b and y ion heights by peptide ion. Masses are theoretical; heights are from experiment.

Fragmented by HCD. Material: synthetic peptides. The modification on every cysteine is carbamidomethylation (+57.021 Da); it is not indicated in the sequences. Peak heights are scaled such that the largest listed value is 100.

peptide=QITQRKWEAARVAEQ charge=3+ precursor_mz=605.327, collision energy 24
147.076 50 y1
594.312 25 y10++
786.916 100 y13++
834.452 50 b14++

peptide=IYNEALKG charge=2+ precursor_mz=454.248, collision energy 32
204.134 82 y2
277.155 24 b2
317.218 39 y3
388.255 33 y4
391.198 6 b3
397.706 1 y7++
517.298 20 y5
520.240 4 b4
591.277 18 b5
631.341 100 y6
794.404 89 y7

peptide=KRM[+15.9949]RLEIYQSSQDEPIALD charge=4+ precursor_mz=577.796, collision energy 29
134.045 52 y1
247.129 35 y2
318.166 4 y3
369.543 2 b8+++
412.229 6 b9+++
441.240 2 b10+++
470.250 2 b11+++
472.279 3 b7++
512.937 3 b12+++
551.279 22 b13+++
553.811 11 b8++
594.293 25 b14+++
617.840 27 b9++
626.644 37 b15+++
657.345 4 y6
661.356 15 b10++
664.339 6 b16+++
688.018 7 b17+++
704.872 16 b11++
768.901 27 b12++
826.415 27 b13++
890.936 100 b14++
996.004 7 b16++
1031.523 10 b17++

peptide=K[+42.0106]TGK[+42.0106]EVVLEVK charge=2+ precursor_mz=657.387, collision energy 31
147.113 43 y1
246.181 60 y2
272.160 54 b2
329.182 40 b3
364.203 2 b6++
375.224 38 y3
413.737 10 b7++
470.279 8 b8++
488.308 51 y4
493.300 2 y8++
499.287 15 b4
572.335 5 y10++
587.376 33 y5
628.330 15 b5
686.445 22 y6
727.398 21 b6
815.487 41 y7
826.467 24 b7
939.551 10 b8
985.593 15 y8
1042.614 100 y9
1068.594 11 b9
1143.662 41 y10
1167.662 2 b10

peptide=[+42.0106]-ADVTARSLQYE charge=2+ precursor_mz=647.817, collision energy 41
148.060 100 y1
229.082 59 b2
311.124 89 y2
328.150 37 b3
429.198 29 b4
656.336 28 b6
743.368 45 b7
795.400 18 y6
856.452 37 b8
866.437 37 y7
967.484 81 y8
984.511 71 b9
1066.553 4 y9

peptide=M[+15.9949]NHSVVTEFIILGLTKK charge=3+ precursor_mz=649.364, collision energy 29
147.113 30 y1
262.086 10 b2
275.208 8 y2
376.255 9 y3
386.768 21 y7++
393.184 12 b7++
443.310 11 y8++
457.705 28 b8++
489.340 10 y4
516.844 21 y9++
531.240 51 b9++
546.361 95 y5
585.245 8 b5
587.782 34 b10++
659.445 92 y6
684.313 22 b6
772.529 100 y7
774.474 9 y14++
785.361 11 b7
843.003 15 y15++
885.613 46 y8
914.404 65 b8
1032.682 23 y9
1061.472 80 b9
1174.556 41 b10
1287.640 10 b11

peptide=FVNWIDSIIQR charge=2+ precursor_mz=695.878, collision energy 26
175.119 7 y1
247.144 36 b2
303.178 12 y2
361.187 55 b3
416.262 18 y3
515.788 4 y8++
529.346 7 y4
547.266 26 b4
572.809 21 y9++
616.378 25 y5
622.343 3 y10++
660.350 10 b5
731.405 100 y6
775.377 3 b6
844.489 89 y7
862.409 2 b7
975.493 1 b8
1030.568 36 y8
1144.611 55 y9
1243.679 2 y10

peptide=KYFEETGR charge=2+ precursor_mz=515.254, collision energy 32
175.119 3 y1
232.140 1 y2
292.166 9 b2
333.188 9 y3
439.234 2 b3
462.231 13 y4
591.273 23 y5
738.342 100 y6
901.405 86 y7

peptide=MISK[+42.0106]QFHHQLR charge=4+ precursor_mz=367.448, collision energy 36
175.119 43 y1
245.132 4 b2
277.164 23 y4++
288.203 23 y2
345.693 24 y5++
379.209 5 y8+++
416.262 49 y3
419.228 8 y6++
553.320 100 y4
568.310 6 y8++
611.826 6 y9++
690.379 41 y5
837.448 23 y6
965.506 16 y7

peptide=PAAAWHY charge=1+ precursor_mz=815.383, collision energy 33
169.097 7 b2
240.134 37 b3
311.171 61 b4
319.140 100 y2
497.251 24 b5
505.219 28 y3
576.257 5 y4
634.310 33 b6
647.294 6 y5

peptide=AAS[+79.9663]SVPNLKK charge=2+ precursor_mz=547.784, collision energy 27
143.081 10 b2
147.113 10 y1
275.208 7 y2
300.197 1 y5++
310.080 7 b3
388.292 3 y3
393.248 1 y7++
397.112 1 b4
476.747 13 y8++
496.180 3 b5
502.335 3 y4
512.265 3 y9++
599.388 100 y5
698.456 10 y6
785.488 16 y7
952.486 7 y8